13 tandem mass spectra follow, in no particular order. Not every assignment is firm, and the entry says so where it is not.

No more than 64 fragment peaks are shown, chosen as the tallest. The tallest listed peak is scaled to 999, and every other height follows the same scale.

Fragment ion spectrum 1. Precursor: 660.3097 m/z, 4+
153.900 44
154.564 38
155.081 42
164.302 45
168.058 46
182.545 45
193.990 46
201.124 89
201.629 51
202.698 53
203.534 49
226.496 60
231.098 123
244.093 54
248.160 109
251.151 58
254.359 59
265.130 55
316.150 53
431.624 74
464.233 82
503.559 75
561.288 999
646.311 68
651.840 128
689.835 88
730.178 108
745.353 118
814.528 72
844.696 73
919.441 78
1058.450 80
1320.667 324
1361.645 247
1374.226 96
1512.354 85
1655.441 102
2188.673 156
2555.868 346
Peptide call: KKPFMLDEEGDAQTEETQPSETK
Probability correct: 90%
Assigned peaks: 248.160 -> y2+ | 464.233 -> y4+ | 561.288 -> y5+ | 919.441 -> y8+ | 1361.645 -> b12+ | 745.353 -> b13++ | 244.093 -> internal GDA

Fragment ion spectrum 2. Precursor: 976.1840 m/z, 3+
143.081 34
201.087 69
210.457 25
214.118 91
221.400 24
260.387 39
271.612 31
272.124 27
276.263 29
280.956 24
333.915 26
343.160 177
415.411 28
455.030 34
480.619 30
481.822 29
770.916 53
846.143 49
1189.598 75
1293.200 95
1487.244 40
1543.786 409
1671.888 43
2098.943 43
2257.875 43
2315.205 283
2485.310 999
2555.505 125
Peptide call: AAAEVGINSETIVKPASVSEEELLNSIR
Probability correct: 90%
Assigned peaks: 1189.598 -> y10+ | 1543.786 -> y14+ | 1671.888 -> y15+ | 2315.205 -> y21+ | 2485.310 -> y23+ | 143.081 -> b2+ | 214.118 -> b3+ | 343.160 -> b4+ | 201.087 -> internal AE | 272.124 -> internal AAE

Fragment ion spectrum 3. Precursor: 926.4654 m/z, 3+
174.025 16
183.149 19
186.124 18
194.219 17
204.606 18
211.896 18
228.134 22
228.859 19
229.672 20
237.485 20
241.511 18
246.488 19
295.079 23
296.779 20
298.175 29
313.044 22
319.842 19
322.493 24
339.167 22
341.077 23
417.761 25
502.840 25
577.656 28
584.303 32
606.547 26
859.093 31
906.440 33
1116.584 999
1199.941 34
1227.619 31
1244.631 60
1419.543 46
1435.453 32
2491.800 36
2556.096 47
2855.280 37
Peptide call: QVQEVGLDGTETYLQPLSMSQNLAR
Probability correct: 60%
Assigned peaks: 906.440 -> y8+ | 1116.584 -> y10+ | 1244.631 -> y11+ | 228.134 -> b2+ | 584.303 -> b5+ | 1227.619 -> y11-NH3+ | 339.167 -> b3-NH3+ | 298.175 -> internal PLS

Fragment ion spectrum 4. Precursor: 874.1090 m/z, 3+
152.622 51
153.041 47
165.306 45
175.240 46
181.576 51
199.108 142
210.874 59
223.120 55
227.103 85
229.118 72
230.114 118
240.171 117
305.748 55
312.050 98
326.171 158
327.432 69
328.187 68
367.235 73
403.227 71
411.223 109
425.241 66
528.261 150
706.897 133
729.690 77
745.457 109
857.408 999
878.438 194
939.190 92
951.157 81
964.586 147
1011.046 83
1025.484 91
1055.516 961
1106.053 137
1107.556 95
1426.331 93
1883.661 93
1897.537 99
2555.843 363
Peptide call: LDVTLGPVPEVSETQPTPQNQDQK
Probability correct: 60%
Assigned peaks: 857.408 -> y7+ | 1055.516 -> y9+ | 528.261 -> y9++ | 229.118 -> b2+ | 328.187 -> b3+ | 411.223 -> b4-H2O+ | 199.108 -> internal PT | 227.103 -> internal PE | 230.114 -> internal TQ | 326.171 -> internal VPE | 367.235 -> internal LGPV | 425.241 -> internal VPEV

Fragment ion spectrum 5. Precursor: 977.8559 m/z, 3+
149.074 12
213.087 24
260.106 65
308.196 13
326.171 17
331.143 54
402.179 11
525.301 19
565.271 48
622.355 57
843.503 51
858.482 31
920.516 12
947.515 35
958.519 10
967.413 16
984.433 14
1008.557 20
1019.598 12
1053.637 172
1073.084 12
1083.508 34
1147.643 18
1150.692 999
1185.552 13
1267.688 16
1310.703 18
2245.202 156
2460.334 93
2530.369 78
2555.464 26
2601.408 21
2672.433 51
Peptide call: MQAAATLTEVANGIESLGVKPDLPPPPSK
Probability correct: 90%
Assigned peaks: 525.301 -> y5+ | 622.355 -> y6+ | 947.515 -> y9+ | 958.519 -> y19++ | 2245.202 -> y22+ | 2530.369 -> y25+ | 2672.433 -> y27+ | 260.106 -> b2+ | 331.143 -> b3+ | 402.179 -> b4+ | 308.196 -> internal LPP | 326.171 -> internal PDL

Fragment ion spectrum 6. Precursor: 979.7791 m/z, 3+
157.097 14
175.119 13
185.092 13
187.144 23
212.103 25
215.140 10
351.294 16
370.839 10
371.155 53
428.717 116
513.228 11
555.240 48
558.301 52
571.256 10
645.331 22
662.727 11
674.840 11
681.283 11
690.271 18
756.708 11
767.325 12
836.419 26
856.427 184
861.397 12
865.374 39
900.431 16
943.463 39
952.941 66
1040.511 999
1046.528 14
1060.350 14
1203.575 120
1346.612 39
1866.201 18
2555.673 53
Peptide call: TISIDENMEPSPTGDFYPSPNSPAAGSR
Probability correct: 90%
Assigned peaks: 175.119 -> y1+ | 558.301 -> y6+ | 645.331 -> y7+ | 856.427 -> y9+ | 428.717 -> y9++ | 943.463 -> y10+ | 1040.511 -> y11+ | 1203.575 -> y12+ | 952.941 -> y19++ | 215.140 -> b2+ | 187.144 -> a2+ | 157.097 -> internal PS-CO | 185.092 -> internal PS | 212.103 -> internal PN | 371.155 -> internal PTGD | 555.240 -> internal PSPTGD | 681.283 -> internal PTGDFY

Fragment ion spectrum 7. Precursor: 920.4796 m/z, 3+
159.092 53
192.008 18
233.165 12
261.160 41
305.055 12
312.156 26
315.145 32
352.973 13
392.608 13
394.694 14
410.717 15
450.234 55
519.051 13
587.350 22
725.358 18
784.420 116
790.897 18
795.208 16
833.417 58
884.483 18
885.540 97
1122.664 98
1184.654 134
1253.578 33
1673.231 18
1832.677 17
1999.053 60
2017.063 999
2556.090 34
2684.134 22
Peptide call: EVWQSLPPGPTPGQTPSDPAASLSVLK
Probability correct: 60%
Assigned peaks: 885.540 -> y9+ | 1184.654 -> y12+ | 784.420 -> y16++ | 2017.063 -> y21+ | 1999.053 -> y21-H2O+ | 725.358 -> b6-H2O+ | 315.145 -> internal WQ | 450.234 -> internal PPGPT | 159.092 -> immonium W

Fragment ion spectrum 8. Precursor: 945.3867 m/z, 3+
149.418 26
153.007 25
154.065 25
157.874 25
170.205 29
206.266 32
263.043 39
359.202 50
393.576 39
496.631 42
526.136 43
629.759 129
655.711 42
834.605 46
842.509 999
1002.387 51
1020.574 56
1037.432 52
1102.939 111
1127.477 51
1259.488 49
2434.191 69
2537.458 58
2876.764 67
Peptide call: TSPSEGAMANDESAEVMGDGESAHDSPR
Probability correct: 60%
Assigned peaks: 359.202 -> y3+ | 1127.477 -> y11+ | 629.759 -> y12++ | 1037.432 -> y20++ | 1102.939 -> y21++ | 1259.488 -> b13-H2O+

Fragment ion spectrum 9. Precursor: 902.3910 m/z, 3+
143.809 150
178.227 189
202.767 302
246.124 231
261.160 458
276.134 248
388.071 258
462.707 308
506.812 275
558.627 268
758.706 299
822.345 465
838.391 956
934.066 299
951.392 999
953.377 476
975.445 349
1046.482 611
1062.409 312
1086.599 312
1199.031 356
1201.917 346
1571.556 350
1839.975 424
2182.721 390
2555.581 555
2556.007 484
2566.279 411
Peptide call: LSTGPALDSEYSEEFQEDDTQSEK
Probability correct: 60%
Assigned peaks: 246.124 -> y4++ | 822.345 -> y7+ | 951.392 -> y8+ | 1062.409 -> y9-NH3+

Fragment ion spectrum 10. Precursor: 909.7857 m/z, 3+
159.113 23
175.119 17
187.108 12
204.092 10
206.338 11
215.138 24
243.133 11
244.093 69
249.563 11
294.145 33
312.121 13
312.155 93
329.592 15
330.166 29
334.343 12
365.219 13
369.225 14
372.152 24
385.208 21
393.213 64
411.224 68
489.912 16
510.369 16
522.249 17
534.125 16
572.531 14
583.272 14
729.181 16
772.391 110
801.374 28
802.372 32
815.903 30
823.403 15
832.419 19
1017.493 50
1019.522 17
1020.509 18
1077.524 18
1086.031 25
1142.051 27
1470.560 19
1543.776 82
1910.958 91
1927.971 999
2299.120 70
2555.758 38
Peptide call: ELSVQDQPSLSPTSLQNASSHTTTAK
Probability correct: 90%
Assigned peaks: 832.419 -> y8+ | 1017.493 -> y10+ | 1543.776 -> y15+ | 772.391 -> y15++ | 815.903 -> y16++ | 1927.971 -> y19+ | 1086.031 -> y21++ | 2299.120 -> y22+ | 243.133 -> b2+ | 330.166 -> b3+ | 1910.958 -> y19-NH3+ | 1019.522 -> y20-H2O++ | 1077.524 -> y21-NH3++ | 312.155 -> b3-H2O+ | 411.224 -> b4-H2O+ | 215.138 -> a2+ | 159.113 -> internal SV-CO | 187.108 -> internal SV | 244.093 -> internal QD | 372.152 -> internal QDQ | 385.208 -> internal PSLS

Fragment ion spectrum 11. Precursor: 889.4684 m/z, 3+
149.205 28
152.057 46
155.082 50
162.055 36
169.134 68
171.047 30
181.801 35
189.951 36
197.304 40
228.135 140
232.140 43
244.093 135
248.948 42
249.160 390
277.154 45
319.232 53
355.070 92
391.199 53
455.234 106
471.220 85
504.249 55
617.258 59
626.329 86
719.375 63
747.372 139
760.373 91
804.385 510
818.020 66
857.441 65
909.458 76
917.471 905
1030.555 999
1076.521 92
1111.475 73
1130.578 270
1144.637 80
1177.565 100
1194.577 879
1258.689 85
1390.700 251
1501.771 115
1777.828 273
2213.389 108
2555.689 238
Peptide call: AVQGGAAAPVVGAVQPVPGMPPM(+15.99)PQAPR
Probability correct: 60%
Assigned peaks: 909.458 -> y8+ | 455.234 -> y8++ | 1194.577 -> y11+ | 1390.700 -> y13+ | 626.329 -> b8+ | 1130.578 -> y11-CH4SO+ | 1258.689 -> b15-H2O+ | 228.135 -> internal VGA

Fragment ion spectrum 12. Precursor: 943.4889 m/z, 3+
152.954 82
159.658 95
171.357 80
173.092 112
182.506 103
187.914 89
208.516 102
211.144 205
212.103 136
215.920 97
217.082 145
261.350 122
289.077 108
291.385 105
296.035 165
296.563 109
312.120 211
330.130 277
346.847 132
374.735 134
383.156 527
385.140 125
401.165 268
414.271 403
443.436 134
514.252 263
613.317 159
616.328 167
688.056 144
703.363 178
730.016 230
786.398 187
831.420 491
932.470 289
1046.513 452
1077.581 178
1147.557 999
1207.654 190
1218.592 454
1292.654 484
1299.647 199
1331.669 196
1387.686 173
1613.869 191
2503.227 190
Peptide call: EEAAIVQSLTAADVVLATNTGASSDGPLK
Probability correct: 99%
Assigned peaks: 414.271 -> y4+ | 616.328 -> y6+ | 703.363 -> y7+ | 831.420 -> y9+ | 932.470 -> y10+ | 1046.513 -> y11+ | 1147.557 -> y12+ | 1218.592 -> y13+ | 1331.669 -> y14+ | 330.130 -> b3+ | 401.165 -> b4+ | 514.252 -> b5+ | 613.317 -> b6+ | 1299.647 -> b13+ | 312.120 -> b3-H2O+ | 383.156 -> b4-H2O+ | 173.092 -> internal TA | 211.144 -> internal PL

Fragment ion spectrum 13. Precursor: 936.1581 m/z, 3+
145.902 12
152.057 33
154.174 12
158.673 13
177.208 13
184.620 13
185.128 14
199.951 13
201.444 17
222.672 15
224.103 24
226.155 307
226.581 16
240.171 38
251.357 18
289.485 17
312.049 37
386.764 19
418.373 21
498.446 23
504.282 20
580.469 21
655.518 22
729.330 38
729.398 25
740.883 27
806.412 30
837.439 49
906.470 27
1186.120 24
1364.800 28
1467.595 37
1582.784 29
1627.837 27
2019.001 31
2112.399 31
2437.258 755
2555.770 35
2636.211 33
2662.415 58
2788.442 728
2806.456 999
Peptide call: GSPKPAAVEAVTAAGSQHIQTLTDEVTK
Probability correct: 60%
Assigned peaks: 906.470 -> y8+ | 1627.837 -> y15+ | 2437.258 -> y24+ | 2662.415 -> y26+ | 837.439 -> b9+ | 504.282 -> b11++ | 224.103 -> b3-H2O+ | 2806.456 -> p+

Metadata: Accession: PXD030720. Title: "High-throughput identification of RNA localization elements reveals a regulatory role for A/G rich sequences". Sample species: Mus musculus. Enzyme used for proteolysis: trypsin. Recorded on Q Exactive HF. Charge deconvolution was applied to those fragments whose charge was readable.